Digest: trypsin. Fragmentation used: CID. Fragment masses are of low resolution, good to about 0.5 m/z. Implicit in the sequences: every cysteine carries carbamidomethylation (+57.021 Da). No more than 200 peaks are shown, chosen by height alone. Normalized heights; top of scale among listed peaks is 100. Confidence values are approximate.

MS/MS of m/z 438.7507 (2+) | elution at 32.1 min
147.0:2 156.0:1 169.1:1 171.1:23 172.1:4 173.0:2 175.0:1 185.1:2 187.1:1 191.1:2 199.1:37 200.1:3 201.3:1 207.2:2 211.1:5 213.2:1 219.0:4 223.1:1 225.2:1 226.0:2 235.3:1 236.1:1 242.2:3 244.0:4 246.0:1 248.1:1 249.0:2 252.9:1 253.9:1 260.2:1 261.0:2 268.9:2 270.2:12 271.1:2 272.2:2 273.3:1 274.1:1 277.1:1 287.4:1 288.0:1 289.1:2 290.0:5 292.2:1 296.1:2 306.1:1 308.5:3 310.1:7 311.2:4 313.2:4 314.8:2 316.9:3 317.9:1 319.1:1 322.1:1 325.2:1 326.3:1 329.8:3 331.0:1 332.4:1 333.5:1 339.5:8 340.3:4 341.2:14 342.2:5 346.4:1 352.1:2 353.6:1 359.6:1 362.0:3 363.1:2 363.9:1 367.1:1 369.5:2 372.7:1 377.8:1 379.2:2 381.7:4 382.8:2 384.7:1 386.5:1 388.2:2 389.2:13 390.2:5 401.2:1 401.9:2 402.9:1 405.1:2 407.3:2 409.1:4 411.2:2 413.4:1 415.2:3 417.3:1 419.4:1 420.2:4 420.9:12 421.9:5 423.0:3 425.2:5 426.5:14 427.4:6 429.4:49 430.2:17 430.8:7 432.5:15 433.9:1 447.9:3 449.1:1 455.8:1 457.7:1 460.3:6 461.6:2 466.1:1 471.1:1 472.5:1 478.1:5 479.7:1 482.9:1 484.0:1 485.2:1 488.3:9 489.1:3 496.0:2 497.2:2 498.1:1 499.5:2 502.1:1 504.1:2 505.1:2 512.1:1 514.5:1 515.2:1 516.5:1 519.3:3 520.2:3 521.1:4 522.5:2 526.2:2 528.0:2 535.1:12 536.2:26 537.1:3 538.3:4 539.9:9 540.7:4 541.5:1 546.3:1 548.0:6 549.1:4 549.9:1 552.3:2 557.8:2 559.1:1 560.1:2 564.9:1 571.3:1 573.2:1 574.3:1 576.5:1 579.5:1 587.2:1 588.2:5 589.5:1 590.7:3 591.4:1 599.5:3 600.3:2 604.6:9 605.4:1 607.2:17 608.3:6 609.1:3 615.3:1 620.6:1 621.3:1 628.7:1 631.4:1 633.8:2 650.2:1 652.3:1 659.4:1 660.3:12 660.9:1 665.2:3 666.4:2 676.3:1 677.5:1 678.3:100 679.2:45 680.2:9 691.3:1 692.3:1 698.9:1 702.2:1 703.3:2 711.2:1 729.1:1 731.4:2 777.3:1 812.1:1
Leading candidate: VVAAFVDR, 0.98
Elemental formula: C40H65N11O11
Calculated monoisotopic mass: 875.4865 Da
Share of listed intensity explained: 46%
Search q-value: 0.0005
Observed mass: 875.487 Da
Peak identities: 171.1 [a2], 199.1 [b2], 242.2 [a3], 270.2 [b3], 290.0 [y2], 341.2 [b4], 389.2 [y3], 429.4 [p-H2O 2+], 488.3 [b5], 519.3 [y4-NH3], 536.2 [y4], 537.1 [y4 isotope], 607.2 [y5], 608.3 [y5 isotope], 660.3 [y6-H2O], 678.3 [y6], 679.2 [y6 isotope]